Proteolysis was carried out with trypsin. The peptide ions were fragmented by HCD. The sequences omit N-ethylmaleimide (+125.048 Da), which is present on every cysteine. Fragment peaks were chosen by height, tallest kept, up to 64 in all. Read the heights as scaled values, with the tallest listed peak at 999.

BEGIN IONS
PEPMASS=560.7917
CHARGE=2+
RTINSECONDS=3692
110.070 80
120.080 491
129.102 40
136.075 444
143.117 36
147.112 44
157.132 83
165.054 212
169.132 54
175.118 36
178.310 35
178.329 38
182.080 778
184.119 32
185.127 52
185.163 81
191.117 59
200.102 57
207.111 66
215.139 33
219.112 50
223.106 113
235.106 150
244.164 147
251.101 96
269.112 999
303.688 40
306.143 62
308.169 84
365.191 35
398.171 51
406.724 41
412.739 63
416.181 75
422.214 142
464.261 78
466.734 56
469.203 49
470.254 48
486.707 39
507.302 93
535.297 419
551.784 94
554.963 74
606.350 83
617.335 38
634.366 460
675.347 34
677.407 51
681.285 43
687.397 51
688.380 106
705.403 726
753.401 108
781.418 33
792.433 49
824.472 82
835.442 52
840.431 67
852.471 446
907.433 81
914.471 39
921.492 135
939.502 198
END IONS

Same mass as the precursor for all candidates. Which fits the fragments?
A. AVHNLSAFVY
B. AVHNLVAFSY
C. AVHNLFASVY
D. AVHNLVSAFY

B fits best.

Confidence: 0.99
What each peak is:
* 269.112 = y2
* 182.080 = y1
* 705.403 = b7
* 120.080 = imm. F
* 634.366 = b6
* 852.471 = b8
* 136.075 = imm. Y
* 535.297 = b5
* 939.502 = b9
* 235.106 = internal FS
* 422.214 = b4
* 921.492 = b9-H2O
* 688.380 = b7-NH3
* 251.101 = y2-H2O
* 551.784 = prec-H2O++
* 507.302 = a5
* 308.169 = b3
* 824.472 = a8
* 110.070 = imm. H
* 464.261 = internal VHNL
* 416.181 = y3
* 207.111 = internal FS-CO
* 306.143 = internal AFS
* 191.117 = internal AF-CO
* 466.734 = y8-H2O++
* 835.442 = b8-NH3
* 677.407 = a7
* 687.397 = b7-H2O
* 398.171 = y3-H2O
* 219.112 = internal AF
* 469.203 = y4-H2O
* 470.254 = b9++
* 617.335 = b6-NH3
* 143.117 = a2
* 365.191 = internal HNL